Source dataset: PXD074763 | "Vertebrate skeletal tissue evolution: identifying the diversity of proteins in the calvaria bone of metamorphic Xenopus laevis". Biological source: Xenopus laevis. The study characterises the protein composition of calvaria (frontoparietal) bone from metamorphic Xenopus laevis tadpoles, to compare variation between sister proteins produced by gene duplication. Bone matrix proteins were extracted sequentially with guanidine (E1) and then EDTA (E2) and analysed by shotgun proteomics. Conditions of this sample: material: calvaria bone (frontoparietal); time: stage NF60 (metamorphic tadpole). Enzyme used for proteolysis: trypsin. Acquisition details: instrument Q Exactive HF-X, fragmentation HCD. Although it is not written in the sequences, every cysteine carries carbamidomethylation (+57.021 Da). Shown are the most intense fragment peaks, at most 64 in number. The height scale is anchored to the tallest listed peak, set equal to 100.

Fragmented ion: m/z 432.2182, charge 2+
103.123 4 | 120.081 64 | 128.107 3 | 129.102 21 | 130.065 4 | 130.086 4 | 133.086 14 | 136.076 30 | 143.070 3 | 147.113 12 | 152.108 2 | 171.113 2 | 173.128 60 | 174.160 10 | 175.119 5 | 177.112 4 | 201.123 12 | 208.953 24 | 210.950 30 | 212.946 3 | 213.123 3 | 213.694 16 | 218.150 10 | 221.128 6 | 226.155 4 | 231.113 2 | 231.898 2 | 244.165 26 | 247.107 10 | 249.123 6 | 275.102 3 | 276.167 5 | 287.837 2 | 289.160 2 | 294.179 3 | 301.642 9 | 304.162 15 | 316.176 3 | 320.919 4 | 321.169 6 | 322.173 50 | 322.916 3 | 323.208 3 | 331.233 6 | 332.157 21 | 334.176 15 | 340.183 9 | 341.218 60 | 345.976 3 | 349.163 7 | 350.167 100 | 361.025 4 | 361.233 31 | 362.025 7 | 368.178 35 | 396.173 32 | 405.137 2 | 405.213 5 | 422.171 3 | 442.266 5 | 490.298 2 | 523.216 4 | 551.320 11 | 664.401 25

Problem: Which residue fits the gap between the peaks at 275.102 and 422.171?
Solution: The spacing of 147.069 matches phenylalanine (F), whose residue mass is 147.068.

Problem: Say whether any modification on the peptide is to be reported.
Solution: Reportable modification: yes; cyclisation to pyroglutamate on the N-terminus.

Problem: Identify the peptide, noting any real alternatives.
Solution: (pyro)-QYFTPPK (99%)

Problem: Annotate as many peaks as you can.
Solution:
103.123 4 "?" | 120.081 64 "immonium F" | 128.107 3 "?" | 129.102 21 "y1-H2O+" | 130.065 4 "?" | 130.086 4 "y1-NH3+" | 133.086 14 "?" | 136.076 30 "immonium Y" | 143.070 3 "?" | 147.113 12 "y1+" | 152.108 2 "?" | 171.113 2 "?" | 173.128 60 "?" | 174.160 10 "?" | 175.119 5 "?" | 177.112 4 "?" | 201.123 12 "?" | 208.953 24 "?" | 210.950 30 "?" | 212.946 3 "?" | 213.123 3 "y4-NH3++" | 213.694 16 "?" | 218.150 10 "?" | 221.128 6 "?" | 226.155 4 "y2-H2O+" | 231.113 2 "?" | 231.898 2 "?" | 244.165 26 "y2+" | 247.107 10 "a2+" | 249.123 6 "?" | 275.102 3 "b2+" | 276.167 5 "?" | 287.837 2 "?" | 289.160 2 "?" | 294.179 3 "?" | 301.642 9 "?" | 304.162 15 "?" | 316.176 3 "?" | 320.919 4 "?" | 321.169 6 "?" | 322.173 50 "?" | 322.916 3 "?" | 323.208 3 "y3-H2O+" | 331.233 6 "?" | 332.157 21 "?" | 334.176 15 "?" | 340.183 9 "?" | 341.218 60 "y3+" | 345.976 3 "?" | 349.163 7 "?" | 350.167 100 "?" | 361.025 4 "?" | 361.233 31 "?" | 362.025 7 "?" | 368.178 35 "?" | 396.173 32 "?" | 405.137 2 "?" | 405.213 5 "?" | 422.171 3 "b3+" | 442.266 5 "y4+" | 490.298 2 "?" | 523.216 4 "b4+" | 551.320 11 "?" | 664.401 25 "?"

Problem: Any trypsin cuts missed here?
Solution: It has none.